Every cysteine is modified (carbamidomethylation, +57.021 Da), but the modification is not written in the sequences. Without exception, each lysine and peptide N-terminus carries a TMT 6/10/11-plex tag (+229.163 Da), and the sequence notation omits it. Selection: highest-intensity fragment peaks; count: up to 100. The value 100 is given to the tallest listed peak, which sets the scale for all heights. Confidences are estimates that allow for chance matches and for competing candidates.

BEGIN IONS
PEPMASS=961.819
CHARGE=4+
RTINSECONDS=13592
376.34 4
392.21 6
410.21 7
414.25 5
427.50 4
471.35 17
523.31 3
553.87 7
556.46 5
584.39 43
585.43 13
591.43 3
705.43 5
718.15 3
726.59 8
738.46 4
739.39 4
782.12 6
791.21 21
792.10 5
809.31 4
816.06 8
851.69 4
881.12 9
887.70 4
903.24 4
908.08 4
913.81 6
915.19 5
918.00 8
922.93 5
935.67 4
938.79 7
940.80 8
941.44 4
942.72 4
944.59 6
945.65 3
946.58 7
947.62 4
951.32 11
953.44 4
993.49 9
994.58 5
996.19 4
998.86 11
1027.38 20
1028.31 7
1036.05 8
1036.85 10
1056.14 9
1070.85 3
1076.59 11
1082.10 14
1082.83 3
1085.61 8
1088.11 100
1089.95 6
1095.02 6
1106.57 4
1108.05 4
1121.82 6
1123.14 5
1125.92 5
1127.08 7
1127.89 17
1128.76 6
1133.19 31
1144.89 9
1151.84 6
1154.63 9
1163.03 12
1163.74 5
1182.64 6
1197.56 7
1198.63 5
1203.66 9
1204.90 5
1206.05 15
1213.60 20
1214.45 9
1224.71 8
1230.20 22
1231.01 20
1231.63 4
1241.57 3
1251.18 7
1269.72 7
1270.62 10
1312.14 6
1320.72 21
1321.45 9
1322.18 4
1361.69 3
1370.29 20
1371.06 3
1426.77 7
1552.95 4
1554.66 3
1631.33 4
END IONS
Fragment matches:
- y1, 376.34
- b2, 414.25
- b3, 471.35
- b4, 584.39
- b4 13C, 585.43
- y3, 591.43
- y8^2, 726.59
- y4, 738.46
- y9^2, 791.21
- y5, 851.69
- y19^3, 951.32
- b8, 993.49
- b8 13C, 994.58
- b22^3, 998.86
- y11^2, 1027.38
- y7-H2O or y12^2, 1076.59
- b24^3, 1085.61
- y23^3, 1088.11
- b9, 1106.57
- y14^2, 1163.03
- y15^2, 1213.60
- y16^2, 1269.72
- y17^2, 1320.72
- y18^2, 1370.29
Top candidate: AIGLPPSQIVTITATVKDEKENLFQSK
Probability correct: 0.99
Next best: nothing close
Elemental formula: C163[13C]16H299N37[15N]4O50
Calculated mass: 3843.2533 Da
Cleavages seen: 16 of 26
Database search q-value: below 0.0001
Precursor neutral mass: 3843.247 Da
Residues the ladder does not order: A1-I2, P5-Q8, A14-V16, K17-D18, K20-N22, Q25-S26

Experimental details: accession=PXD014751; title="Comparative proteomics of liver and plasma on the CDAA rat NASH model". Sample organism: Rattus norvegicus. Sample details: strain: Han Wistar (RjHan:WI); time: 12 weeks on diet; diet: CDAA and CSAA animals mixed in one TMT plex. Proteins were proteolysed with trypsin. Acquisition: CID on Orbitrap Fusion Lumos. Fragment masses are of low resolution, good to about 0.5 m/z.